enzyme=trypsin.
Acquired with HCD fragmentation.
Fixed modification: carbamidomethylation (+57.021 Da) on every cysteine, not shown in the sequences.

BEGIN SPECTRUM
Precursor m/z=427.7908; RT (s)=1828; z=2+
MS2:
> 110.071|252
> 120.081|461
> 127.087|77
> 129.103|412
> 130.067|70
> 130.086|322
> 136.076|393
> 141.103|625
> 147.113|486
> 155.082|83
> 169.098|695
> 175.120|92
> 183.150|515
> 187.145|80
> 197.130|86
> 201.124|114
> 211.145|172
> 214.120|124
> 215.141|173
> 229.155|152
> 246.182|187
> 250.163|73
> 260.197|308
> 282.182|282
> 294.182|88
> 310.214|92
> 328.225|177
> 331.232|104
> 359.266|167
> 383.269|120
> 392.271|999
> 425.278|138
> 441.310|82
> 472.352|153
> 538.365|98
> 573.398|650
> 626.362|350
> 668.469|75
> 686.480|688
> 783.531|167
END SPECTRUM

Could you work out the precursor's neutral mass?
Taking the proton mass 1.00728 off the m/z and then multiplying by 2 gives 853.567 Da.

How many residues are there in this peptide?
Peptide length = 8 residues.

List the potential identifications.
APLTILVK - 99%

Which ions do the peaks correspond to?
y1-18 129.10, y1-17 130.09, a2 141.10, y1 147.11, b2 169.10, int(PL-28) 183.15, int(LT-28) 187.15, int(LT-18) 197.13, int(PL) 211.15, int(LT) 215.14, y2-17 229.16, y2 246.18, b3 282.18, int(LTI-18) 310.21, int(LTI) 328.23, y3 359.27, y7-18^2+ 383.27, y7^2+ 392.27, int(PLTI) 425.28, int(LTIL) 441.31, y4 472.35, int(PLTIL) 538.37, y5 573.40, y6-18 668.47, y6 686.48, y7 783.53

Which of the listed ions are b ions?
b2 and b3.

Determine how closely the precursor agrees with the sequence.
By calculation the m/z is 427.7891, which means an error of +3.9 ppm.

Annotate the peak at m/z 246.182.
The signal at m/z 246.182 corresponds to y2, namely the last 2 residues (VK), charge 1+.

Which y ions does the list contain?
y1, y2, y3, y4, y5, y6 and y7.